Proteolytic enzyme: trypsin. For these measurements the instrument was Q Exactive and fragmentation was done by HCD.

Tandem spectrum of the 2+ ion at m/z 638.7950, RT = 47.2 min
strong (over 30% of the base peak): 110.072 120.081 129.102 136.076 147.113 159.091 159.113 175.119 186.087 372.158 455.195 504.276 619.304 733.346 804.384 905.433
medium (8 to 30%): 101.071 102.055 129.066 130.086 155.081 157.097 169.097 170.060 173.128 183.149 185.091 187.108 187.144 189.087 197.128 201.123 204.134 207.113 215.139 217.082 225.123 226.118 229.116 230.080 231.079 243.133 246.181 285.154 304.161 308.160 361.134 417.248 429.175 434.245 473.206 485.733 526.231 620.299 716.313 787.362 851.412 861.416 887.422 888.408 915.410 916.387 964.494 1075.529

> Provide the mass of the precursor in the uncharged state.
1275.575 Da, found by subtracting 1.00728 from the m/z and multiplying the difference by 2.

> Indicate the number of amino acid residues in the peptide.
Residues: 11.

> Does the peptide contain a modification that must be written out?
Yes, this peptide carries cyclisation to pyroglutamate on the N-terminus and oxidation on M3.

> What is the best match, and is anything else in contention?
(pyro)-QLM(ox)TANDSLER (confident)

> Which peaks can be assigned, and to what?
733.346 = y6; 372.158 = b3; 175.119 = y1; 455.195 = b4-H2O; 804.384 = y7; 504.276 = y4; 905.433 = y8; 186.087 = internal AN; 619.304 = y5; 197.128 = a2; 201.123 = internal SL; 215.139 = internal LE-CO; 102.055 = immonium E; 101.071 = immonium Q; 308.160 = b3-CH4SO; 716.313 = y6-NH3; 888.408 = y8-NH3; 304.161 = y2; 207.113 = b2-H2O; 417.248 = y3; 473.206 = b4; 173.128 = internal SL-CO; 225.123 = b2; 887.422 = y8-H2O; 243.133 = internal LE; 526.231 = b5-H2O; 787.362 = y7-NH3

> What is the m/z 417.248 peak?
Ion y3 is the peak at m/z 417.248: the last 3 residues (LER), charge 1+.